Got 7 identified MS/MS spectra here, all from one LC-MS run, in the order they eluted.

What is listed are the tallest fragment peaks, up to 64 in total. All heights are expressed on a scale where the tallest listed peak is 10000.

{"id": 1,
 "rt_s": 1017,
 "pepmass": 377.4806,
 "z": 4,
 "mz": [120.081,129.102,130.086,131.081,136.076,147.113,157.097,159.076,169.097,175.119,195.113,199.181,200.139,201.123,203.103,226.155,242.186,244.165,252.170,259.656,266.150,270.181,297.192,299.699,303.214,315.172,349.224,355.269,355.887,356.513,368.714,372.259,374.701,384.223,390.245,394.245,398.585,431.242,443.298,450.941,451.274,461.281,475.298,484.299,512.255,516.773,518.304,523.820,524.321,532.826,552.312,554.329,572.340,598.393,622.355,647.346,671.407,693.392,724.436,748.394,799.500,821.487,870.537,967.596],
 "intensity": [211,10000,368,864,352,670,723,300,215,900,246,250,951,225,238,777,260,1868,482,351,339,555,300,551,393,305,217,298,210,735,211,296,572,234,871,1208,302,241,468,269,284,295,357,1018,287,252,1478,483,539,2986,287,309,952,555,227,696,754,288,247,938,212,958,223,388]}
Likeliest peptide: [Carbamyl]-LSAKPPAKVEAKPK
Estimated confidence: almost certain, 99%
Formula: C68H119N19O19
Intensity explained: 66%
Marked peaks:
* 129.102 = a1
* 130.086 = y1-NH3
* 131.081 = internal SA-CO
* 147.113 = y1
* 157.097 = b1
* 159.076 = internal SA
* 169.097 = internal PA
* 195.113 = internal PP
* 200.139 = internal AK
* 226.155 = y2-H2O
* 244.165 = y2
* 266.150 = internal PPA
* 297.192 = internal AKP
* 372.259 = y3
* 384.223 = internal SAKP
* 394.245 = internal AKPP
* 443.298 = y4
* 450.941 = y13^3
* 451.274 = y13^3 iso1
* 475.298 = y9-H2O^2
* 484.299 = y9^2
* 523.820 = y10-H2O^2
* 524.321 = y10-H2O^2 iso1
* 532.826 = y10^2
* 554.329 = y5-H2O
* 572.340 = y5
* 622.355 = internal PPAKVE
* 671.407 = y6
* 799.500 = y7
* 870.537 = y8
* 967.596 = y9

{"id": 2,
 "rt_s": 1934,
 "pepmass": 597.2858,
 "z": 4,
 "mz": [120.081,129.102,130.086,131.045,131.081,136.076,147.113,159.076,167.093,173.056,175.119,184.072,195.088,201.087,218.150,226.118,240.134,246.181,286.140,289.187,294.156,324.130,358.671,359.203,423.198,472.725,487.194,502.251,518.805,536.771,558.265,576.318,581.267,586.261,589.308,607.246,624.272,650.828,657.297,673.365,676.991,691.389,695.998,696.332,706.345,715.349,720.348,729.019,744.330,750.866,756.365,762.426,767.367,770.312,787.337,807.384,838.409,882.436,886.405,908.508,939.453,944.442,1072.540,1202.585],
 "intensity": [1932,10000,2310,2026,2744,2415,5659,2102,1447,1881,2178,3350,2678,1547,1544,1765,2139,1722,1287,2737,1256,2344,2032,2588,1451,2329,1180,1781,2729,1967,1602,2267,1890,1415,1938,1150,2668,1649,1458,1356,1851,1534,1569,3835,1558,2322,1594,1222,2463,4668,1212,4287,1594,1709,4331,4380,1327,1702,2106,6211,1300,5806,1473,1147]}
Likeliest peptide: [Carbamyl]-SAVGHEYVAEVEKHSSQTDAAK
Estimated confidence: almost certain, 99%
Formula: C100H156N30O38
Intensity explained: 58%
Marked peaks:
* 129.102 = y1-H2O
* 130.086 = y1-NH3
* 131.045 = b1
* 136.076 = immonium Y
* 147.113 = y1
* 167.093 = internal GH-CO
* 184.072 = b2-H2O
* 195.088 = internal GH
* 201.087 = internal AE
* 218.150 = y2
* 289.187 = y3
* 294.156 = internal VGH
* 324.130 = internal GHE
* 423.198 = internal VGHE
* 472.725 = y9^2
* 487.194 = internal GHEY
* 536.771 = y10^2
* 624.272 = b6
* 650.828 = y12^2
* 676.991 = y18^3
* 695.998 = y19^3
* 696.332 = y19^3 iso1
* 706.345 = y13-H2O^2
* 715.349 = y13^2
* 720.348 = y7
* 729.019 = y20^3
* 750.866 = y14^2
* 787.337 = b7
* 807.384 = y8
* 886.405 = b8
* 944.442 = y9
* 1072.540 = y10

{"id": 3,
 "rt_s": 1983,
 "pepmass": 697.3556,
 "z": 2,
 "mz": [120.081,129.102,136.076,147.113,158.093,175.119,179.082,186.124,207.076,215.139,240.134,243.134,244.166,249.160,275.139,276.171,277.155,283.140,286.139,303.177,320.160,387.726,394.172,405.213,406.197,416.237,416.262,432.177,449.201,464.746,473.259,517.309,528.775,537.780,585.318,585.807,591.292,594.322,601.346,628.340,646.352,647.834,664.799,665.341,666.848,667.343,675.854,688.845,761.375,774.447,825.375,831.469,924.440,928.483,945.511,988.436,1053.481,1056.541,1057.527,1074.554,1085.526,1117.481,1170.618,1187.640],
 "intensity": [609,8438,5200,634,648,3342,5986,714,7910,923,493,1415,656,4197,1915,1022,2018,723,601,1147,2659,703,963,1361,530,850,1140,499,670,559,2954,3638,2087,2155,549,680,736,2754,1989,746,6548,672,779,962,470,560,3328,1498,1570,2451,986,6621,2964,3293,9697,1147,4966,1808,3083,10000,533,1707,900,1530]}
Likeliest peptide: [Carbamyl]-YLENGKETLQR
Estimated confidence: almost certain, 99%
Formula: C59H96N18O21
Intensity explained: 67%
Marked peaks:
* 136.076 = immonium Y
* 158.093 = y1-NH3
* 175.119 = y1
* 179.082 = a1
* 186.124 = internal GK
* 207.076 = b1
* 215.139 = internal TL
* 243.134 = internal LE
* 303.177 = y2
* 320.160 = b2
* 387.726 = y6^2
* 416.237 = y7^2
* 416.262 = y3
* 449.201 = b3
* 464.746 = y8-NH3^2
* 473.259 = y8^2
* 517.309 = y4
* 528.775 = y9-H2O^2
* 537.780 = y9^2
* 585.318 = y10-H2O^2
* 585.807 = y10-NH3^2
* 594.322 = y10^2
* 628.340 = y5-H2O
* 646.352 = y5
* 688.845 = prec-NH3^2
* 774.447 = y6
* 831.469 = y7
* 928.483 = y8-NH3
* 945.511 = y8
* 1056.541 = y9-H2O
* 1057.527 = y9-NH3
* 1074.554 = y9
* 1170.618 = y10-NH3
* 1187.640 = y10

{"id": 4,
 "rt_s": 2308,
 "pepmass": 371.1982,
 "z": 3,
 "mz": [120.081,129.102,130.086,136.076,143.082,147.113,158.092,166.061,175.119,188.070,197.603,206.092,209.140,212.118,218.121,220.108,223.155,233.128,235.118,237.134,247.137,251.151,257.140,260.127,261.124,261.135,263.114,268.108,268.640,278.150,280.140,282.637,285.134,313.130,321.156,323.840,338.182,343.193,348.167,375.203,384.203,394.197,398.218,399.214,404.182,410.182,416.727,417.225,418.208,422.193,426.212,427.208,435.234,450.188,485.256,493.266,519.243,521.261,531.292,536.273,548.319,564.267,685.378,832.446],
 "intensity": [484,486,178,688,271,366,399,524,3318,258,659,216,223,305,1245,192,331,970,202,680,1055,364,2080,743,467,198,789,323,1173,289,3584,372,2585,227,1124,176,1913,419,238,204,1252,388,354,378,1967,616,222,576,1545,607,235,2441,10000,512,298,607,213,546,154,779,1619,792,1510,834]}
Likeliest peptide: [Carbamyl]-VHFHLPYR
Estimated confidence: almost certain, 99%
Formula: C53H74N16O11
Intensity explained: 73%
Marked peaks:
* 120.081 = immonium F
* 136.076 = immonium Y
* 143.082 = b1
* 158.092 = y1-NH3
* 175.119 = y1
* 218.121 = y3^2
* 223.155 = internal HL-CO
* 233.128 = internal PY-CO
* 251.151 = internal HL
* 257.140 = internal HF-CO
* 261.124 = internal PY
* 280.140 = b2
* 282.637 = b4^2
* 285.134 = internal HF
* 321.156 = y2-NH3
* 323.840 = y7^3
* 338.182 = y2
* 343.193 = y5^2
* 398.218 = internal FHL
* 399.214 = a3
* 416.727 = y6^2
* 417.225 = y3-H2O
* 418.208 = y3-NH3
* 422.193 = internal HFH
* 427.208 = b3
* 435.234 = y3
* 485.256 = y7^2
* 531.292 = y4-NH3
* 536.273 = a4
* 548.319 = y4
* 564.267 = b4
* 685.378 = y5
* 832.446 = y6

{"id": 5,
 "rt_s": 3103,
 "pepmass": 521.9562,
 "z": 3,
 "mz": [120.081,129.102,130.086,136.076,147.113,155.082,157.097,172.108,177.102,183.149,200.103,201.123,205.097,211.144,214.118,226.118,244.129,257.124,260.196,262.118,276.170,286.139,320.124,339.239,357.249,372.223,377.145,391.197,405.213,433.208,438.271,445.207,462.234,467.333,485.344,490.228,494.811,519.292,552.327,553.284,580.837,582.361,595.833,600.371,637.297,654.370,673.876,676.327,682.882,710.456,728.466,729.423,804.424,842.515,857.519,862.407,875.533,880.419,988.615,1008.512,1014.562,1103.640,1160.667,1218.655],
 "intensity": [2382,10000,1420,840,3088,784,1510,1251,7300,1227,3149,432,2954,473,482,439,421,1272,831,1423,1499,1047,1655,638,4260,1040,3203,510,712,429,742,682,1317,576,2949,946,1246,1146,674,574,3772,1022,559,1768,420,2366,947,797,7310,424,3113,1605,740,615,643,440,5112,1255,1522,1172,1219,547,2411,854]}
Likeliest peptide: [Carbamyl]-GVGFGDIFKDKPIK
Estimated confidence: almost certain, 99%
Formula: C73H114N18O20
Intensity explained: 84%
Marked peaks:
* 120.081 = immonium F
* 129.102 = y1-H2O
* 130.086 = y1-NH3
* 147.113 = y1
* 157.097 = internal VG
* 172.108 = a2
* 177.102 = internal GF-CO
* 183.149 = internal PI-CO
* 200.103 = b2
* 205.097 = internal GF
* 211.144 = internal PI
* 244.129 = internal KD
* 257.124 = b3
* 260.196 = y2
* 262.118 = internal GFG
* 276.170 = internal FK
* 286.139 = internal GDI
* 320.124 = internal FGD
* 339.239 = y3-H2O
* 357.249 = y3
* 372.223 = internal KDK
* 377.145 = internal GFGD
* 391.197 = internal FKD
* 433.208 = internal FGDI
* 438.271 = y7^2
* 467.333 = y4-H2O
* 485.344 = y4
* 494.811 = y8^2
* 519.292 = internal FKDK
* 552.327 = y9^2
* 580.837 = y10^2
* 582.361 = y5-H2O
* 600.371 = y5
* 654.370 = y11^2
* 673.876 = y12-H2O^2
* 682.882 = y12^2
* 710.456 = y6-H2O
* 728.466 = y6
* 857.519 = y7-H2O
* 875.533 = y7
* 988.615 = y8
* 1103.640 = y9
* 1160.667 = y10

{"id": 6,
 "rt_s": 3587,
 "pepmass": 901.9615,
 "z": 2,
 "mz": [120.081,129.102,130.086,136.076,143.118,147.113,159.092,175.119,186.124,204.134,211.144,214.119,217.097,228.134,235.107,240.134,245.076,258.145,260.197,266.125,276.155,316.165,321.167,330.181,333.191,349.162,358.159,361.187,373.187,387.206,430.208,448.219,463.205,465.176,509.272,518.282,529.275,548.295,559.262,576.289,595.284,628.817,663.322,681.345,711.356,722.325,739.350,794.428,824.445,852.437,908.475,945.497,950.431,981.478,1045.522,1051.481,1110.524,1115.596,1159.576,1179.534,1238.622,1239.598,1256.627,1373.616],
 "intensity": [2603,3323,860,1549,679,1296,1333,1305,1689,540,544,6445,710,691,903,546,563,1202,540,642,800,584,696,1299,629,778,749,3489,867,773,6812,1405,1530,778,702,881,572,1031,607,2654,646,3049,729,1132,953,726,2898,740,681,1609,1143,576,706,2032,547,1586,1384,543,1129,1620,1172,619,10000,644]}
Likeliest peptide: [Carbamyl]-GIFSVPGGHNLYLEEK
Estimated confidence: almost certain, 99%
Formula: C82H123N21O25
Intensity explained: 65%
Marked peaks:
* 120.081 = immonium F
* 129.102 = y1-H2O
* 130.086 = y1-NH3
* 136.076 = immonium Y
* 147.113 = y1
* 186.124 = a2
* 214.119 = b2
* 217.097 = internal FS-H2O
* 228.134 = internal NL
* 235.107 = internal FS
* 258.145 = y2-H2O
* 276.155 = y2
* 333.191 = a3
* 349.162 = internal PGGH
* 361.187 = b3
* 430.208 = b4-H2O
* 448.219 = b4
* 463.205 = internal PGGHN
* 518.282 = y4
* 529.275 = b5-H2O
* 576.289 = internal PGGHNL
* 628.817 = y11^2
* 681.345 = y5
* 794.428 = y6
* 908.475 = y7
* 1045.522 = y8
* 1159.576 = y10
* 1238.622 = y11-H2O
* 1239.598 = y11-NH3
* 1256.627 = y11

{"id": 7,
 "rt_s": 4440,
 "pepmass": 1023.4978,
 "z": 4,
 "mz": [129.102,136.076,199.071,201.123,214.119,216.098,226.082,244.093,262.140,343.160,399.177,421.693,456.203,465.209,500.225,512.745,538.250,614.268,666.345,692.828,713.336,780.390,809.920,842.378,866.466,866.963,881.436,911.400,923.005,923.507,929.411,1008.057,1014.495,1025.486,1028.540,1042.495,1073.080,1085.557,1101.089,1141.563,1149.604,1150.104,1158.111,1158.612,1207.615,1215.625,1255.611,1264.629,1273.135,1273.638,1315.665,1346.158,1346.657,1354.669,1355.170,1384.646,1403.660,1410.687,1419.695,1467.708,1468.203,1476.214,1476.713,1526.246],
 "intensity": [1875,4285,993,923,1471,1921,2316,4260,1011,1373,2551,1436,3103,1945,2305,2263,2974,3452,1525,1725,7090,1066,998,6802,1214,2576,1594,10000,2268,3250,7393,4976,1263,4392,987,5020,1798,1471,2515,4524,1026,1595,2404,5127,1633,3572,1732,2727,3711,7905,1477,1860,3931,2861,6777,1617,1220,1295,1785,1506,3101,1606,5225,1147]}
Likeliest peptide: [Acetyl]-FAHTNVESLVNEYDDNGEGIILFRPSHLTNKFEDK
Estimated confidence: highly likely, 90%
Formula: C182H272N48O60
Intensity explained: 55%
Marked peaks:
* 129.102 = y1-H2O
* 136.076 = immonium Y
* 226.082 = internal GEG-H2O
* 244.093 = internal GEG
* 262.140 = y2
* 343.160 = internal NVE
* 456.203 = b8-NH3^2
* 512.745 = b9-NH3^2
* 538.250 = y4
* 666.345 = y5
* 780.390 = y6
* 809.920 = y13^2
* 866.466 = y14^2
* 881.436 = y7
* 923.005 = y15^2
* 923.507 = y15^2 iso1
* 1008.057 = y17^2
* 1101.089 = y19^2
* 1149.604 = y20-NH3^2
* 1150.104 = y20-NH3^2 iso1
* 1158.111 = y20^2
* 1158.612 = y20^2 iso1
* 1215.625 = y21^2
* 1264.629 = y22-NH3^2
* 1273.135 = y22^2
* 1273.638 = y22^2 iso1
* 1315.665 = y11
* 1346.158 = y23-NH3^2
* 1346.657 = y23-NH3^2 iso1
* 1354.669 = y23^2
* 1355.170 = y23^2 iso1
* 1410.687 = y24-NH3^2
* 1467.708 = y25-NH3^2
* 1468.203 = y25-NH3^2 iso1
* 1476.214 = y25^2
* 1476.713 = y25^2 iso1

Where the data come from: This sample is of Homo sapiens origin. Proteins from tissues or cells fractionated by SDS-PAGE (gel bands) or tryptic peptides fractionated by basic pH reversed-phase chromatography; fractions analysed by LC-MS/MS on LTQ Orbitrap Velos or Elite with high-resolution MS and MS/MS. The sample: clinical group: histologically normal; time: adult; material: natural killer cells; extract: basic reversed-phase peptide fractionation; method: basic reversed-phase fractionation, LTQ Orbitrap Elite; fraction: 21. Proteins were proteolysed with trypsin. Frag. method: HCD.